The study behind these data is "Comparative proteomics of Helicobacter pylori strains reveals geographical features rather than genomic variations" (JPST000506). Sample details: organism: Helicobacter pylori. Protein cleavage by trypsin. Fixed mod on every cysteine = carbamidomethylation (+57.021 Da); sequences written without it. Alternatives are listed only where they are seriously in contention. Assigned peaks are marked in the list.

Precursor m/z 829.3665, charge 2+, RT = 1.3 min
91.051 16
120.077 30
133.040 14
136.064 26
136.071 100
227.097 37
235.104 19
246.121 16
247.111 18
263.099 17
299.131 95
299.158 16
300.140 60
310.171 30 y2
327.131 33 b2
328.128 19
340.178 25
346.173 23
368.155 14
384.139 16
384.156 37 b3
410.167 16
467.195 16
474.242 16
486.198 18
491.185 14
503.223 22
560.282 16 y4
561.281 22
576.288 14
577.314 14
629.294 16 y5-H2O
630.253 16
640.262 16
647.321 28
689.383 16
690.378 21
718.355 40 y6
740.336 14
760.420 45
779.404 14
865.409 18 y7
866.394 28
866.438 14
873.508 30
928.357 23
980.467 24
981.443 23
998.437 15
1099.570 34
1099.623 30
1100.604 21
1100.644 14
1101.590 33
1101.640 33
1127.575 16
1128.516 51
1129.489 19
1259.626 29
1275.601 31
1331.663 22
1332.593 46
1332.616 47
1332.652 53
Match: YYGFFDFASSYYK
Estimated confidence: 90%
Other contenders: none close
PTMs: none
Chemical formula: C84H100N14O22
Explained intensity: 11%
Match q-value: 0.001
Stretches of unproven order: F4-D6, A8-S9, S10-Y11, Y12-K13